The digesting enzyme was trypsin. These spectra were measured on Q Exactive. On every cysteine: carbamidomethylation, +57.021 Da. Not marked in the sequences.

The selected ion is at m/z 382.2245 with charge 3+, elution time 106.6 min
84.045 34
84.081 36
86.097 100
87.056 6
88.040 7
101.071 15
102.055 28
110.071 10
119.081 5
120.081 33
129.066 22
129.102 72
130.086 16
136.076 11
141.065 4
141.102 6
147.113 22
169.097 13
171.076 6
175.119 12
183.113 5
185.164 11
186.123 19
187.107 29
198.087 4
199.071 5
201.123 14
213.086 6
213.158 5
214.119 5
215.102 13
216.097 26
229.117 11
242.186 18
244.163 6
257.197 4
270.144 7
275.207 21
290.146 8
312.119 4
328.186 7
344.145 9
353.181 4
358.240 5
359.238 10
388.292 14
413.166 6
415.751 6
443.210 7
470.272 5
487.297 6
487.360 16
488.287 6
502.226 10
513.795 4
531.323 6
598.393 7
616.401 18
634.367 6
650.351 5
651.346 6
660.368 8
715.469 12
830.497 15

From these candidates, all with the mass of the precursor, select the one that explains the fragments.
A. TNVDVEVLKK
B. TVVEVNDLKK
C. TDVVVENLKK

The answer is A, TNVDVEVLKK. Matched b and y ions: 10 for A, 4 for B and 3 for C.

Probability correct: 99%
Fragment matches: 86.097 imm(L/I), 129.102 y1-H2O, 84.081 imm(K-NH3), 84.045 imm(E-H2O), 102.055 imm(E), 216.097 b2, 147.113 y1, 275.207 y2, 616.401 y5, 130.086 y1-NH3, 487.360 y4, 830.497 y7, 388.292 y3, 715.469 y6, 344.145 internal DVE, 598.393 y5-H2O, 443.210 internal VDVE, 328.186 internal VEV, 88.040 imm(D), 87.056 imm(N), 415.751 y7++, 413.166 b4-NH3, 199.071 b2-NH3, 358.240 y6++, 257.197 y2-H2O, 513.795 y9-NH3++, 198.087 b2-H2O